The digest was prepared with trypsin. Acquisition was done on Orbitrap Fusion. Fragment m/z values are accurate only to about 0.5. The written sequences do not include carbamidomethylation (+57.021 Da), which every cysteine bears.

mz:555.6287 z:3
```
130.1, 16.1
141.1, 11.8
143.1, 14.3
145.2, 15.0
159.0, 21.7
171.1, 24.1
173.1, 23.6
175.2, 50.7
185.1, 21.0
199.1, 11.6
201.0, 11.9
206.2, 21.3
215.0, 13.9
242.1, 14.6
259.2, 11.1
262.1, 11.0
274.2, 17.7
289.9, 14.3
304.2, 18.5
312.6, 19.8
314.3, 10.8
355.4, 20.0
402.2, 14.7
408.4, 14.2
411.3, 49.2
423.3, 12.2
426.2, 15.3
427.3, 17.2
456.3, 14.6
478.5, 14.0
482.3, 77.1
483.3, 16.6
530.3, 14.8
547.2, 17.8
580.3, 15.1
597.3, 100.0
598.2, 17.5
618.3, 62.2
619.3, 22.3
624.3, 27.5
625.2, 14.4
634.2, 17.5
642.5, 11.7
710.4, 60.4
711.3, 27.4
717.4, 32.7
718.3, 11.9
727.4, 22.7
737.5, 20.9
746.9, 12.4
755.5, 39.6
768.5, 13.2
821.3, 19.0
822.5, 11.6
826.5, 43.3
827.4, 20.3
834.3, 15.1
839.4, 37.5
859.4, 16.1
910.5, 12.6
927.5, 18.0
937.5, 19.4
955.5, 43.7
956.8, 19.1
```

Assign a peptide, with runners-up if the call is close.
EGTRPTLAELDAHVR (confidence 99%)

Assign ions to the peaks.
159.0 -> a2 | 175.2 -> y1 | 206.2 -> y3^2 | 274.2 -> y2 | 411.3 -> y3 | 426.2 -> b4-H2O | 478.5 -> b9^2 | 482.3 -> y4 | 483.3 -> y4 iso1 | 580.3 -> y5-NH3 | 597.3 -> y5 | 598.2 -> y5 iso1 | 624.3 -> b6-H2O | 625.2 -> b6-H2O iso1 | 710.4 -> y6 | 711.3 -> y6 iso1 | 755.5 -> b7 | 768.5 -> y14^2 | 826.5 -> b8 | 827.4 -> b8 iso1 | 839.4 -> y7 | 910.5 -> y8 | 937.5 -> b9-H2O | 955.5 -> b9

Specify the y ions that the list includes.
y1, y2, y3, y4, y5, y6, y7, y8 and y14.

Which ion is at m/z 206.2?
What appears at m/z 206.2 is y3^2, namely the last 3 residues (HVR), charge 2+.